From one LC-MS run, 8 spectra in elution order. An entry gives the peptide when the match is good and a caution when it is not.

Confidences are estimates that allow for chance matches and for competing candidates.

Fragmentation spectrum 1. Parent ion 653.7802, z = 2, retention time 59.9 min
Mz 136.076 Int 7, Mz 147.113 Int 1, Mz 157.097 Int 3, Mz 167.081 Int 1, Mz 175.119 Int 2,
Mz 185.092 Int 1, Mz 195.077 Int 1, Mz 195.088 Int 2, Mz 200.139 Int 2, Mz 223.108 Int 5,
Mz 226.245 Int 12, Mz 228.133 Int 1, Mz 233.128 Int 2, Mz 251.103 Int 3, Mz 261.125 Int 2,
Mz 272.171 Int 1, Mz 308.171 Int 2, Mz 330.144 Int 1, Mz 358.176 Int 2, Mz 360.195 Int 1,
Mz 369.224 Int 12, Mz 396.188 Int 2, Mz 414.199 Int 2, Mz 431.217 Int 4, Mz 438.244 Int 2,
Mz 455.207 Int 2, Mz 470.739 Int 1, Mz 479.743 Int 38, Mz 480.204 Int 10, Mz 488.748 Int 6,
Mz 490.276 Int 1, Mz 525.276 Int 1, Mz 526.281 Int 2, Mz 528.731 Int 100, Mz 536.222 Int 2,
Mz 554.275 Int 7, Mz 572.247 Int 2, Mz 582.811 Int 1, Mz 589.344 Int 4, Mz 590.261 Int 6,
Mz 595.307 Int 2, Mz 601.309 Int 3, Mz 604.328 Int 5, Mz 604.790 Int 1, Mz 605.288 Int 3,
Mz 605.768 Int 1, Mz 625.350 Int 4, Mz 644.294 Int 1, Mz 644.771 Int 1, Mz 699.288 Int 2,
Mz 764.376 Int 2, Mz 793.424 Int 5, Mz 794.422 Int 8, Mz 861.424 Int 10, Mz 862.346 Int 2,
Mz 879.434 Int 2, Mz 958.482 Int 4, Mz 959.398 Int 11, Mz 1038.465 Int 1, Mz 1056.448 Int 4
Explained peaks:
y1+: 175.119
y2+: 272.171
y3+: 369.224
y4+: 536.222
y5+: 699.288
y6+: 862.346
y7+: 959.398
y7++: 480.204
y8+: 1056.448
y8++: 528.731
y9++: 572.247
b2+: 251.103
y4-H3PO4+: 438.244
y5-H3PO4+: 601.309
y6-H3PO4+: 764.376
y7-H3PO4+: 861.424
y7-H3PO4++: 431.217
y8-H3PO4+: 958.482
y8-H3PO4++: 479.743
b3-H2O+: 330.144
b5-H2O+: 590.261
a2+: 223.108
p-H3PO4++: 604.790
p-H2O++: 644.771
int(SP-CO): 157.097
int(SP-H2O): 167.081
int(SP): 185.092
int(PY-CO): 233.128
int(PY): 261.125
int(PPY): 358.176
Y immonium: 136.076
Possible identities:
#1 YSPPYYS(+79.97)PPR	99%

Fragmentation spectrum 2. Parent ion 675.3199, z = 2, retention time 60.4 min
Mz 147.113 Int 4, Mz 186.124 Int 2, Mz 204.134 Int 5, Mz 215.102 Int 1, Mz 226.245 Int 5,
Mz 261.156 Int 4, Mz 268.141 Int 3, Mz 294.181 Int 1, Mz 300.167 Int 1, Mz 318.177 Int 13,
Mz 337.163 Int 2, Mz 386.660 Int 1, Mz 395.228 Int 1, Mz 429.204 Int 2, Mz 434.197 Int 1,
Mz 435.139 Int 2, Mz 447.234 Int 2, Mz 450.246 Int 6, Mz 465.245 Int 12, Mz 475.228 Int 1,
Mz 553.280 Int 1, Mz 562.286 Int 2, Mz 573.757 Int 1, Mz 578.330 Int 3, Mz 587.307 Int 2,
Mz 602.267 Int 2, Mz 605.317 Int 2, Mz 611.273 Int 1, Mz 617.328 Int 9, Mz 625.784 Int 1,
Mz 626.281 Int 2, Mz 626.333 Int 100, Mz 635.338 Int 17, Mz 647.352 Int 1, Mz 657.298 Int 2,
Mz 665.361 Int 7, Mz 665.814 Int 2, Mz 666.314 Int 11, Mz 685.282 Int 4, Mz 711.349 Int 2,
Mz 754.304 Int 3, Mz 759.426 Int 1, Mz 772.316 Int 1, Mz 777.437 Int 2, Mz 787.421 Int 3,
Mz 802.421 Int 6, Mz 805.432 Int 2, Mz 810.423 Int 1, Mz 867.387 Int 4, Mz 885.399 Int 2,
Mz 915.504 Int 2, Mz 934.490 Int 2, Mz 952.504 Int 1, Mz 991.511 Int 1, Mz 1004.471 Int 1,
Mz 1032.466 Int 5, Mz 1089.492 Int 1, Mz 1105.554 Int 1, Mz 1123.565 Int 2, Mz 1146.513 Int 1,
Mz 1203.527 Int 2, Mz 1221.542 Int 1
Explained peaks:
y1+: 147.113
y2+: 204.134
y3+: 261.156
y4+: 318.177
y5+: 465.245
y6+: 578.330
y7+: 665.361
y8+: 802.421
y9+: 915.504
b2+: 268.141
b3+: 435.139
b5+: 685.282
b6+: 772.316
b6++: 386.660
b7+: 885.399
b8+: 1032.466
b9+: 1089.492
b10+: 1146.513
b10++: 573.757
b11+: 1203.527
b11++: 602.267
y2-H2O+: 186.124
y4-H2O+: 300.167
y7-H2O+: 647.352
b3-H3PO4+: 337.163
b4-H3PO4+: 450.246
b5-H3PO4+: 587.307
b6-H2O+: 754.304
b7-H3PO4+: 787.421
b7-H2O+: 867.387
b7-H2O++: 434.197
b8-H3PO4+: 934.490
b9-H3PO4+: 991.511
b11-H3PO4+: 1105.554
b11-H3PO4++: 553.280
a8+: 1004.471
p-H3PO4++: 626.333
p-H2O++: 666.314
Possible identities:
#1 (-17.03)-QRS(+79.97)IHSIFGGGK	99%

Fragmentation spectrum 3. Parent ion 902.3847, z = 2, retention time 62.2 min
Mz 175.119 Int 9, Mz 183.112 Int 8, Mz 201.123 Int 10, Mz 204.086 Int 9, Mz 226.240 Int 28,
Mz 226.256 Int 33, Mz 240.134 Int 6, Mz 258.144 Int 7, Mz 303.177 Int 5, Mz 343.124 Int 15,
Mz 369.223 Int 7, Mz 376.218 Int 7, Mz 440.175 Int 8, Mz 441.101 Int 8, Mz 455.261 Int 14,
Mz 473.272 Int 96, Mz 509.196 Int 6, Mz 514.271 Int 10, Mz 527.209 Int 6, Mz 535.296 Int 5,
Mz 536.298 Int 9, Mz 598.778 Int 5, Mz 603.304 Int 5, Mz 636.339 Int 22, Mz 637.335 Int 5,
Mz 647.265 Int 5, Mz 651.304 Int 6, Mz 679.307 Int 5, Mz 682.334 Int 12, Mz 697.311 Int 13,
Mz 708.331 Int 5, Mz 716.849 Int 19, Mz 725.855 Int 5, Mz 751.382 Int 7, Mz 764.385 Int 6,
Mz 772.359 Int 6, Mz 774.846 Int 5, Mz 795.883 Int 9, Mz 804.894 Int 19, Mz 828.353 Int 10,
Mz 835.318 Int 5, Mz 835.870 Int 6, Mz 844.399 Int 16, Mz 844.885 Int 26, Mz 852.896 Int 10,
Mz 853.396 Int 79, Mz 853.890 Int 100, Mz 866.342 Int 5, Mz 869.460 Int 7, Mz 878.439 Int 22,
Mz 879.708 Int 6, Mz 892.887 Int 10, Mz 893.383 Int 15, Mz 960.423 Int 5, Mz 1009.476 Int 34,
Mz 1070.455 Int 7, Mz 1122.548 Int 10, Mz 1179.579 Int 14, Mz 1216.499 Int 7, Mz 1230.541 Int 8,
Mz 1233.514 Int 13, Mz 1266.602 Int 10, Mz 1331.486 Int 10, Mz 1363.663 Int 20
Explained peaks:
y3+: 376.218
y4+: 473.272
y5+: 636.339
y6+: 764.385
y7+: 878.439
y8+: 1009.476
y9+: 1122.548
y10+: 1179.579
y11+: 1266.602
y12+: 1363.663
y12++: 682.334
b4+: 441.101
b12+: 1331.486
y2-NH3+: 258.144
y4-H2O+: 455.261
y13-H3PO4++: 716.849
b4-H3PO4+: 343.124
b5-H3PO4+: 440.175
b6-H3PO4+: 527.209
b8-H3PO4+: 697.311
b9-H3PO4+: 828.353
b11-H3PO4+: 1070.455
b12-H3PO4+: 1233.514
p-H3PO4++: 853.396
p-H2O++: 893.383
Possible identities:
#1 SGES(+79.97)PSGLMNQYPTQK	90%
#2 S(+79.97)GESPSGLMNQYPTQK	10%

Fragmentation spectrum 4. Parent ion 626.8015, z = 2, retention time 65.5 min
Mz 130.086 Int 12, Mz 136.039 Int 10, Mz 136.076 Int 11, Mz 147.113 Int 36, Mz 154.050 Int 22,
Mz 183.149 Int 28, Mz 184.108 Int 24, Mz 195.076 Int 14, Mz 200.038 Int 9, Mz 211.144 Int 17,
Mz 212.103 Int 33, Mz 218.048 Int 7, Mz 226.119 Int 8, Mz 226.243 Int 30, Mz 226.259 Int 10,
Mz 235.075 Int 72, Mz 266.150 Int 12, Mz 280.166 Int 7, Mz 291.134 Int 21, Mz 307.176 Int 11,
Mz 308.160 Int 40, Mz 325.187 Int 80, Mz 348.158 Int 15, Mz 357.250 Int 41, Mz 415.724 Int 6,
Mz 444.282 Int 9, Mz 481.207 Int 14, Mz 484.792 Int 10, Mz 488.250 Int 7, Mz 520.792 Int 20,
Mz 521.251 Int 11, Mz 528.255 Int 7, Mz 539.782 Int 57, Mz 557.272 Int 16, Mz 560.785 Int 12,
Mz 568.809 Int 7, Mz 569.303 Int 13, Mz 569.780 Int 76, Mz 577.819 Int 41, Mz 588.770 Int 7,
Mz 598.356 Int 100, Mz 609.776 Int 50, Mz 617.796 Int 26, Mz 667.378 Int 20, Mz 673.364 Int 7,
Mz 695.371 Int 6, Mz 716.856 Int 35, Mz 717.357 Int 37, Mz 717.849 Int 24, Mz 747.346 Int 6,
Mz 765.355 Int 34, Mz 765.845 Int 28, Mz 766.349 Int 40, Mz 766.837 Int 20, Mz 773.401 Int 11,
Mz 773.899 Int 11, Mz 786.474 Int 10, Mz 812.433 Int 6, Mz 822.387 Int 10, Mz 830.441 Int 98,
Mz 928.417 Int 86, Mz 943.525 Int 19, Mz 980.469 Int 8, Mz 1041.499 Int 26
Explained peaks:
y1+: 147.113
y3+: 357.250
y4+: 444.282
y6+: 598.356
y7+: 765.355
y8+: 928.417
y9+: 1041.499
y9++: 521.251
y10++: 569.780
b2+: 212.103
b3+: 325.187
b4+: 488.250
y1-NH3+: 130.086
y7-H3PO4+: 667.378
y7-H2O+: 747.346
y8-H3PO4+: 830.441
y8-H3PO4++: 415.724
y9-H3PO4+: 943.525
y10-H3PO4++: 520.792
b2-NH3+: 195.076
b3-H2O+: 307.176
b3-NH3+: 308.160
b5-H3PO4+: 557.272
a2+: 184.108
p-H3PO4++: 577.819
p-H2O++: 617.796
int(PI-CO): 183.149
int(PI): 211.144
Y immonium: 136.076
Possible identities:
#1 NPIYS(+79.97)PGSPIK	99%

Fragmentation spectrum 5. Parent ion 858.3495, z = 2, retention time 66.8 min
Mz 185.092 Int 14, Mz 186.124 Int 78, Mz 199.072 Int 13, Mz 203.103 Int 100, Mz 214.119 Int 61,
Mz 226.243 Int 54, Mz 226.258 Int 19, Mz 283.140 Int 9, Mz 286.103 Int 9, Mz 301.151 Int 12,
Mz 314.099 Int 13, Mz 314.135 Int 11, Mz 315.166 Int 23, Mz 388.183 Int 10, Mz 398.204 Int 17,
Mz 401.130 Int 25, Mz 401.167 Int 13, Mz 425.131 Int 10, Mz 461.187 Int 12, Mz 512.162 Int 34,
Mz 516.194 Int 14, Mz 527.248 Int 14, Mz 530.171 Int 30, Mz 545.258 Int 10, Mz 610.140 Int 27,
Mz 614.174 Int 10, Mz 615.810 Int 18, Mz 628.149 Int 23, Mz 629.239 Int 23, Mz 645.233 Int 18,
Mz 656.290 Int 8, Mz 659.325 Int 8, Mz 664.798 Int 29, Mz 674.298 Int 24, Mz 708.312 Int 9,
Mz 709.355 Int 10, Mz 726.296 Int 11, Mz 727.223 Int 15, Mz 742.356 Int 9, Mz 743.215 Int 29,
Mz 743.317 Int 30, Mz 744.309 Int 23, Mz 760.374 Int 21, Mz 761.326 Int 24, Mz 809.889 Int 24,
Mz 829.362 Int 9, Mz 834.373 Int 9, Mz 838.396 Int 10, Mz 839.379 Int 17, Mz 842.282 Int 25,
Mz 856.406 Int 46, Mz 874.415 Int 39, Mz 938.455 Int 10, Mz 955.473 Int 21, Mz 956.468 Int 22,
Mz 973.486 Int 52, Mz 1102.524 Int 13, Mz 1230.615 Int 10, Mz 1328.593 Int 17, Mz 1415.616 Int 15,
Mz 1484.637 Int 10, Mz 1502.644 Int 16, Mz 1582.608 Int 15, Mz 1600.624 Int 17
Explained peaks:
y2+: 203.103
y5+: 614.174
y6+: 743.215
y7+: 842.282
b2+: 214.119
b3+: 315.166
b5+: 545.258
b6+: 674.298
b7+: 761.326
b8+: 874.415
b9+: 973.486
b10+: 1102.524
b14+: 1600.624
y2-H2O+: 185.092
y3-H2O+: 314.135
y4-H3PO4+: 401.167
y5-H3PO4+: 516.194
y6-H3PO4+: 645.233
b4-H2O+: 398.204
b5-H2O+: 527.248
b6-H2O+: 656.290
b7-H2O+: 743.317
b7-NH3+: 744.309
b8-H2O+: 856.406
b9-H2O+: 955.473
b9-NH3+: 956.468
b13-H3PO4+: 1415.616
b14-H3PO4+: 1502.644
b14-H2O+: 1582.608
a2+: 186.124
int(TTEE): 461.187
Possible identities:
#1 NVTTEESLVEDS(+79.97)ESP	98%

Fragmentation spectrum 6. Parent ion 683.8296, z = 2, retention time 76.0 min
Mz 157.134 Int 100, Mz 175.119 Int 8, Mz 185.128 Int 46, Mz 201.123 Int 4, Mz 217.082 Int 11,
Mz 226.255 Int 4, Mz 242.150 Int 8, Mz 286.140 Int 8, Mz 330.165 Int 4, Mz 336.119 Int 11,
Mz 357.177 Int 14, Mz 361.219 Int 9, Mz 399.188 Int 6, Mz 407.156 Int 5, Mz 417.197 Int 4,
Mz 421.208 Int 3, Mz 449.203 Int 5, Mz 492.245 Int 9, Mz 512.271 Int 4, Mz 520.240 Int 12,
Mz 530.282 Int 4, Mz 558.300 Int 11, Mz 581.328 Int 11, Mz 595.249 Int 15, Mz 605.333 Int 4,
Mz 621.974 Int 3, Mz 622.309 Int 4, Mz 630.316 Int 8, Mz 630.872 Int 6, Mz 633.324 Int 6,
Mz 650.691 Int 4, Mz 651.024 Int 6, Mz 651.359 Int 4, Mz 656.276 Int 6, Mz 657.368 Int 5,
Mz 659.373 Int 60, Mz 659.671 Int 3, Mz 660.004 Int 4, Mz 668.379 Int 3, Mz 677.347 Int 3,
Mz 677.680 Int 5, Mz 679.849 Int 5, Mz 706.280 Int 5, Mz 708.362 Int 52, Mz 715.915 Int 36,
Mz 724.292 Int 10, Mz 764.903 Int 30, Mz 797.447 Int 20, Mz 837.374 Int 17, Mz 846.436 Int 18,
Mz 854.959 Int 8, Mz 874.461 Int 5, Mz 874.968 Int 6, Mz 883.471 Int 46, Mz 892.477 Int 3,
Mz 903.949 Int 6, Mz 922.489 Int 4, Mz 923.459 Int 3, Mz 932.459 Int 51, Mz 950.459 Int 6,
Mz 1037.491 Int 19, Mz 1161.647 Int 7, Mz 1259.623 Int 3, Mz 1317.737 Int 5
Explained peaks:
y5+: 595.249
y6+: 724.292
y7+: 837.374
y8+: 950.459
y9+: 1037.491
b2+: 217.082
b3+: 330.165
b4+: 417.197
b5+: 530.282
y6-H2O+: 706.280
b4-H2O+: 399.188
b5-H2O+: 512.271
Possible identities:
#1 TDISLLEPSS(+79.97)PK	75%
#2 TDISLLEPS(+79.97)SPK	25%

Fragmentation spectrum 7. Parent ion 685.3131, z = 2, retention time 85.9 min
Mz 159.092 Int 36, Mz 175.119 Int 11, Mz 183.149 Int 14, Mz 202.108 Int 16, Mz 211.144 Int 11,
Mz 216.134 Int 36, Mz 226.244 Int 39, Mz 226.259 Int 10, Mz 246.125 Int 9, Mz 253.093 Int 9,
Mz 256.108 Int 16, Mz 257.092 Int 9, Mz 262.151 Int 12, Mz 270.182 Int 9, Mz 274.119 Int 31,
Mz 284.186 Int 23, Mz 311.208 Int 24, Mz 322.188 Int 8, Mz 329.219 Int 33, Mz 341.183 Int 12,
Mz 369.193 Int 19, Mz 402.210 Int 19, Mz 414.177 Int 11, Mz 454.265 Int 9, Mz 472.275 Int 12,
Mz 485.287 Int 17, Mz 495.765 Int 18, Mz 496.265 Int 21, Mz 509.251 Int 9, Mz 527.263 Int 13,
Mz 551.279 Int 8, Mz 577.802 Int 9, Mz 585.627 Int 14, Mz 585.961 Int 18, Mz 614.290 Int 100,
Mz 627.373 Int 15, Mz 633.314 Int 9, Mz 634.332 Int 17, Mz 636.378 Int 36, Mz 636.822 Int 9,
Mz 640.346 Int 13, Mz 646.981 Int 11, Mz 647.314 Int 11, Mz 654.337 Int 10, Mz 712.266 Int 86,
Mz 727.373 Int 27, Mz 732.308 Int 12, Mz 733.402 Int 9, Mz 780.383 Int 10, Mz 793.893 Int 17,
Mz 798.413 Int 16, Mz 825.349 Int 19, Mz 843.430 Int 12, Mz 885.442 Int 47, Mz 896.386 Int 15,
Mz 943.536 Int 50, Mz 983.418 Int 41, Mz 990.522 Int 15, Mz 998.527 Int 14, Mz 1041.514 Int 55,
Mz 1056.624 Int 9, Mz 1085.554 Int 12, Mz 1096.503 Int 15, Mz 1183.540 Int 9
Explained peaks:
y1+: 175.119
y2+: 262.151
y6+: 712.266
y7+: 825.349
y8+: 896.386
y9+: 983.418
y10+: 1096.503
y11+: 1183.540
b2+: 274.119
y4-H3PO4+: 402.210
y6-H3PO4+: 614.290
y7-H3PO4+: 727.373
y8-H3PO4+: 798.413
y9-H3PO4+: 885.442
y10-H3PO4+: 998.527
y11-H3PO4+: 1085.554
b2-H2O+: 256.108
b3-H2O+: 369.193
b5-H2O+: 527.263
b6-H2O+: 640.346
a2+: 246.125
int(LP-CO): 183.149
int(LP): 211.144
W immonium: 159.092
Possible identities:
#1 WSISALPDAS(+79.97)SR	95%
#2 WSISALPDASS(+79.97)R	5%

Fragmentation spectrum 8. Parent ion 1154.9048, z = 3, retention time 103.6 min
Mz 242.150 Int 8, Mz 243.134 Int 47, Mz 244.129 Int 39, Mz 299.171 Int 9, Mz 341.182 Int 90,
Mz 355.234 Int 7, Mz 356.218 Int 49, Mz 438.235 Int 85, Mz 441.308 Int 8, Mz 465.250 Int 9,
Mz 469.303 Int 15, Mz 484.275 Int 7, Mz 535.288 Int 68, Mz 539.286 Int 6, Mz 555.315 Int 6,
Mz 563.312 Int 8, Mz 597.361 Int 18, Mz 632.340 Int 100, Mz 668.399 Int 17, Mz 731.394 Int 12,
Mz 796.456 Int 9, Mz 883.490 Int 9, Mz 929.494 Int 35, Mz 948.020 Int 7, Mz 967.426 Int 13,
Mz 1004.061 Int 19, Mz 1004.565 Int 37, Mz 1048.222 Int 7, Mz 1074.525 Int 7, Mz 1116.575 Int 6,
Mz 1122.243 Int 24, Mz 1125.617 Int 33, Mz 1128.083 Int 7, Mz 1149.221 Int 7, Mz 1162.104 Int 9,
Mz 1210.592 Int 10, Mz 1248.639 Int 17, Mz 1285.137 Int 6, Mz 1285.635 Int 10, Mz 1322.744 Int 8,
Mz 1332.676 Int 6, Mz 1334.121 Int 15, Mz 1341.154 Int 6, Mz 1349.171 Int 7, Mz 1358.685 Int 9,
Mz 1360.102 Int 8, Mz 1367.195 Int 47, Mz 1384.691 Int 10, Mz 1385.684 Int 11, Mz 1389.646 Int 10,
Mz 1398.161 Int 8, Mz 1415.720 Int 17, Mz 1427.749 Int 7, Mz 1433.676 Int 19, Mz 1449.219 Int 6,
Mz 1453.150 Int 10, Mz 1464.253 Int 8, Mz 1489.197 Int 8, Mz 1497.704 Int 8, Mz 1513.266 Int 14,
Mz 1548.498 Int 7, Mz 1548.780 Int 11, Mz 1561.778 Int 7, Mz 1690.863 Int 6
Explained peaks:
y2+: 244.129
y3+: 341.182
y4+: 438.235
y5+: 535.288
y6+: 632.340
y9+: 967.426
y22++: 1210.592
y24++: 1334.121
y25++: 1398.161
y26++: 1433.676
y27++: 1497.704
b2+: 243.134
b3+: 356.218
b4+: 469.303
b5+: 597.361
b6+: 668.399
b7+: 796.456
b8+: 883.490
b22++: 1248.639
b24++: 1332.676
y24-H3PO4++: 1285.137
y25-H3PO4++: 1349.171
y25-NH3++: 1389.646
y26-H3PO4++: 1384.691
y27-NH3++: 1489.197
b25-H3PO4++: 1367.195
b26-H3PO4++: 1415.720
b27-H3PO4++: 1464.253
a4+: 441.308
p-H3PO4+++: 1122.243
p-NH3+++: 1149.221
int(LQ): 242.150
int(LLQ): 355.234
int(ELLQ): 484.275
y24-H3PO4++ iso1: 1285.635
Possible identities:
#1 LELLQAQSC(+57.02)PDAITNHVHLLQNPAS(+79.97)PPPPPQ	99%

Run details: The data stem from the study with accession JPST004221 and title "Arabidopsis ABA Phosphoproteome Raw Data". The sample analysed here came from Arabidopsis thaliana. The study tracks how the Arabidopsis phosphoproteome responds to abscisic acid over time in shoots and roots. Two-week-old wild-type Col-0 seedlings were treated with 50 µM ABA for 0, 15, 30 and 90 min, with three independent biological replicates per condition. Sample conditions: strain: Col-0; genotype: wild type; material: root; treatment: abscisic acid (ABA); dose: 50 µM; time: 0 min; extract: phosphopeptide enrichment (HAMMOC). Proteins were subjected to digestion with trypsin. Spectra from Q Exactive, fragmentation method HCD.